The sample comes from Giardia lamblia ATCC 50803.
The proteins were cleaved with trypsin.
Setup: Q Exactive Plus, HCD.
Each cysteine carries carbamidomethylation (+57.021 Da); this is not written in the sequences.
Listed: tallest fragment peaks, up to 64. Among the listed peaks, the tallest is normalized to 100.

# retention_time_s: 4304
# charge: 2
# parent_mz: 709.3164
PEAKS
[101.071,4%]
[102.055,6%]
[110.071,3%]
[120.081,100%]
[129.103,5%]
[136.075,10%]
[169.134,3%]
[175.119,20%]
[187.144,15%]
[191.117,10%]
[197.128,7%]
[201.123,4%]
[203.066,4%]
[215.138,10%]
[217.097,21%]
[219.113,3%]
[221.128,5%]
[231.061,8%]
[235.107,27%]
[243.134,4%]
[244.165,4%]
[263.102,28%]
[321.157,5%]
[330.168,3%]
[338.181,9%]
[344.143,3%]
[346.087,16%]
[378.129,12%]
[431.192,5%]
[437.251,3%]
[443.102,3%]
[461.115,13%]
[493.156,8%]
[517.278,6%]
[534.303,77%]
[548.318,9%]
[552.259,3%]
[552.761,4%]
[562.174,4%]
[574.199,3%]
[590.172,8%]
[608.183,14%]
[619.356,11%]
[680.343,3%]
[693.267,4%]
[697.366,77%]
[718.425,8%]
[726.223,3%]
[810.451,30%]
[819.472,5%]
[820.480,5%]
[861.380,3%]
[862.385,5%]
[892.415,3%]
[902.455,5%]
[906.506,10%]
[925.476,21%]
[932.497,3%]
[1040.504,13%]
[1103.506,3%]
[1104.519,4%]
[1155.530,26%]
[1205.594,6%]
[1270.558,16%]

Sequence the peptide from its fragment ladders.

The uncharged mass of the precursor at m/z 709.3164 (2+) is 1416.618 Da.

y series, reading in from the C-terminus, initial value water plus a proton (19.018):
y1 175.119: +156.101 = R
y2 338.181: +163.062 = Y
y3 437.251: +99.070 = V
y4 534.303: +97.052 = P
y5 697.366: +163.063 = Y
y6 810.451: +113.085 = L/I
y7 925.476: +115.025 = D
y8 1040.504: +115.028 = D
y9 1155.530: +115.026 = D
y10 1270.558: +115.028 = D
Difference between MH+ and the last y ion: 147.07 = F

Stepping through the b ions from the N-terminus, beginning from a proton (1.007):
b2 263.102: +262.095 = a gap that could be D + F, or M + M
b3 378.129: +115.027 = D
b4 493.156: +115.027 = D
b5 608.183: +115.027 = D

The assignment is FDDDDIYPVYR, and calculation gives its mass as 1416.620 Da. The steps do not tell L from I, so the letters chosen there are not shown by the ladders.

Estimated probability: 99%
Peak labels: immonium F (120.081), y4+ (534.303), y5+ (697.366), y6+ (810.451), b2+ (263.102), a2+ (235.107), y9+ (1155.530), y7+ (925.476), y1+ (175.119), internal DDD (346.087), y10+ (1270.558), b5+ (608.183), internal DDDD (461.115), y8+ (1040.504), b3+ (378.129), immonium Y (136.075), y2+ (338.181), internal DD (231.061), b4+ (493.156), b5-H2O+ (590.172), internal PV (197.128), y4-NH3+ (517.278), y2-NH3+ (321.157), internal DD-CO (203.066), internal PV-CO (169.134), internal DDI (344.143), y3+ (437.251), y5-NH3+ (680.343)
Likely interfering peptide: NPHSPQEALEISTVAPIYR [z=3] - y4+ (548.318), y5+ (619.356), y6+ (718.425), y7+ (819.472), b8+ (861.380), y8+ (906.506), b10+ (1103.506)